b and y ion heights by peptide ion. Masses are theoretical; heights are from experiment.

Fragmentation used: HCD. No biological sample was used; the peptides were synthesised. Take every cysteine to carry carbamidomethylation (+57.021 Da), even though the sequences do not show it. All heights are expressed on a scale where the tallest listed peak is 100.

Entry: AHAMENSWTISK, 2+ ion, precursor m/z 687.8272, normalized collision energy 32
    147.11:23 y1
    209.10:100 b2
    234.14:31 y2
    280.14:33 b3
    347.23:10 y3
    411.18:7 b4
    448.28:7 y4
    540.22:8 b5
    634.36:5 y5
    652.31:9 y11^2+
    721.39:4 y6
    741.30:5 b7
    835.43:5 y7
    927.38:4 b8
    964.47:6 y8
    1095.51:11 y9
    1166.55:30 y10

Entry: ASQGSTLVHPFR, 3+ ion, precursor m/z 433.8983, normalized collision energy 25
    159.08:21 b2
    175.12:7 y1
    210.12:2 y3^2+
    278.65:14 y4^2+
    287.14:1 b3
    322.19:2 y2
    328.19:13 y5^2+
    344.16:1 b4
    384.73:17 y6^2+
    419.24:63 y3
    435.25:13 y7^2+
    478.77:15 y8^2+
    507.28:100 y9^2+
    556.30:56 y4
    563.29:43 b11^2+
    571.31:15 y10^2+
    614.83:10 y11^2+
    655.37:25 y5
    768.45:7 y6
    869.50:4 y7
    956.53:3 y8
    1013.55:4 y9

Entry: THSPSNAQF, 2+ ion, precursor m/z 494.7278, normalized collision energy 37
    166.09:99 y1
    239.11:92 b2
    255.62:4 b5^2+
    294.14:7 y2
    312.64:7 b6^2+
    326.15:98 b3
    348.16:24 b7^2+
    412.19:2 b8^2+
    423.20:3 b4
    510.23:26 b5
    624.27:100 b6
    695.31:38 b7
    823.37:8 b8

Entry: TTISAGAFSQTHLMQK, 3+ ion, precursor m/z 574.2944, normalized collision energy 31
    147.11:24 y1
    203.10:55 b2
    275.17:16 y2
    403.22:2 b4
    406.21:32 y3
    486.75:15 y8^2+
    519.30:23 y4
    560.28:26 y9^2+
    595.80:14 y10^2+
    624.31:66 y11^2+
    656.35:24 y5
    659.83:52 y12^2+
    703.35:100 y13^2+
    757.40:25 y6
    759.89:35 y14^2+
    885.46:21 y7
    972.49:64 y8
    1119.56:38 y9
    1190.60:7 y10
    1247.62:15 y11

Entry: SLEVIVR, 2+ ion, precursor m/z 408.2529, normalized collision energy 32
    175.12:26 y1
    201.12:32 b2
    243.67:1 y4^2+
    274.19:11 y2
    330.17:6 b3
    387.27:24 y3
    486.34:42 y4
    615.38:100 y5
    728.47:2 y6

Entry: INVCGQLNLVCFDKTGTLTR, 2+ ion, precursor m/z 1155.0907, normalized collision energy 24
    547.32:26 y5
    648.37:34 y6
    776.46:45 y7
    785.40:28 b7
    891.49:24 y8
    911.98:27 y16^2+
    991.99:58 y17^2+
    1012.52:35 b9
    1041.53:35 y18^2+
    1111.59:61 b10
    1198.59:100 y10
    1297.66:28 y11
    1410.74:37 y12
    1524.78:28 y13
    1533.72:25 b13
    1637.87:28 y14

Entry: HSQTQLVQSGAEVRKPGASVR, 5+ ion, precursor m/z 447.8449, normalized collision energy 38
    175.12:55 y1
    225.10:23 b2
    293.67:24 y6^2+
    323.87:14 y9^3+
    361.22:11 y3
    366.88:7 y10^3+
    390.56:9 y11^3+
    409.57:17 y12^3+
    432.26:12 y4
    435.77:21 y8^2+
    438.58:10 y13^3+
    485.30:87 y9^2+
    489.28:36 y5
    549.82:59 y10^2+
    585.34:33 y11^2+
    586.33:68 y6
    613.85:74 y12^2+
    657.37:100 y13^2+
    714.43:18 y7
    721.40:31 y14^2+

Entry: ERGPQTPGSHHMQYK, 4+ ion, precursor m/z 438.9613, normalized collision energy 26
    147.11:6 y1
    220.62:1 b4^2+
    284.65:5 b5^2+
    285.14:1 y4^2+
    286.15:1 b2
    310.18:4 y2
    335.17:5 b6^2+
    343.17:4 b3
    353.67:7 y5^2+
    362.17:24 y9^3+
    422.20:1 y6^2+
    438.23:4 y3
    438.54:7 y11^3+
    439.20:10 b12^3+
    465.72:3 y7^2+
    494.23:11 y8^2+
    524.25:2 b10^2+
    536.24:1 b14^3+
    542.75:100 y9^2+
    568.28:17 b5
    569.28:6 y4
    593.28:13 y10^2+
    669.33:5 b6
    706.33:4 y5
    930.43:1 y7
    987.45:1 y8

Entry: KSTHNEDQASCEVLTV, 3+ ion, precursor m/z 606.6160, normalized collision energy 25
    110.07:1 imm. H
    118.09:18 y1
    219.13:77 y2
    332.22:7 y3
    349.17:1 b6^2+
    406.68:3 b7^2+
    454.24:1 b4
    470.71:6 b8^2+
    506.23:7 b9^2+
    549.74:4 b10^2+
    629.76:5 b11^2+
    694.28:68 b12^2+
    697.33:1 b6
    743.82:100 b13^2+
    751.33:1 y13^2+
    800.36:63 b14^2+
    812.35:2 b7
    850.88:18 b15^2+
    940.41:2 b8
    1011.45:2 b9
    1098.48:1 b10